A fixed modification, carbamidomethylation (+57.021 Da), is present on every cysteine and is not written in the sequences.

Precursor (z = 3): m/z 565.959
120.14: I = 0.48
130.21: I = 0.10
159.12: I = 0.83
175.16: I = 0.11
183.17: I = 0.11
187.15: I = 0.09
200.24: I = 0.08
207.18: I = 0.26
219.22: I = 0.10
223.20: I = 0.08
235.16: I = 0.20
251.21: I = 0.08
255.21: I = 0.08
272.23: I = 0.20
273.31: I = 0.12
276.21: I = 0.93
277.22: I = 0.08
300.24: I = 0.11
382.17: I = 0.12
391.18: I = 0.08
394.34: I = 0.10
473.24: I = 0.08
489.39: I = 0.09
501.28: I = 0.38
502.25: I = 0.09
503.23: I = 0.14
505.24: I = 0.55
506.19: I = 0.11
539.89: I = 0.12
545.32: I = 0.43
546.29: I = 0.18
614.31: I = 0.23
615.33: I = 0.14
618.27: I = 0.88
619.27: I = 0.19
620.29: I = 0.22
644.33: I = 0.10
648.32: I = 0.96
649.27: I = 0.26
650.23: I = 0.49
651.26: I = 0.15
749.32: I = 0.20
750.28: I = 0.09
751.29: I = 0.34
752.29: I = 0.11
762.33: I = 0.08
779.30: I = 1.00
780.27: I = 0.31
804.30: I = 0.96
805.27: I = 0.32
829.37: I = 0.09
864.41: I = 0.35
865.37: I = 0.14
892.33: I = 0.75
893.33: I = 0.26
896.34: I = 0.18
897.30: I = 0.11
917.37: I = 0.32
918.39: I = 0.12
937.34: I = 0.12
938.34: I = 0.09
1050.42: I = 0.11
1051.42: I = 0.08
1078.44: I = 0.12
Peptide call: RATTAFMLWLNDTR
Reliability: 0.99
Not ruled out: none in contention
Calculated mass: 1694.8563 Da
Explained intensity: 66%
Bond coverage: 9 of 13
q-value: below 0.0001
Protein match: FACT complex subunit Ssrp1 (Ssrp, Q05344)
Location: 557-570
Taxon: Drosophila melanogaster
Observed mass: 1694.855 Da
Ion assignments: 120.14 -> imm(F); 159.12 -> imm(W); 175.16 -> y1; 200.24 -> a2; 251.21 -> b5^2+; 276.21 -> y2; 391.18 -> y3; 473.24 -> a5; 501.28 -> b5; 502.25 -> b5 M+1; 505.24 -> y4; 506.19 -> y4 M+1; 539.89 -> b9^2+; 618.27 -> y5; 619.27 -> y5 M+1; 620.29 -> a6; 644.33 -> b11-18^2+; 648.32 -> b6; 649.27 -> b6 M+1; 762.33 -> b7-17; 779.30 -> b7; 780.27 -> b7 M+1; 804.30 -> y6; 805.27 -> y6 M+1; 892.33 -> b8; 893.33 -> b8 M+1; 917.37 -> y7; 918.39 -> y7 M+1; 1078.44 -> b9

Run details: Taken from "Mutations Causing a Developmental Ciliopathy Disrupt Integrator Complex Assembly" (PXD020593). Species in the dataset: Drosophila melanogaster and Homo sapiens. Experimental condition: strain: S2. Proteins were proteolysed with trypsin. Spectrometer: Orbitrap Fusion. Fragment masses are of low resolution, good to about 0.5 m/z.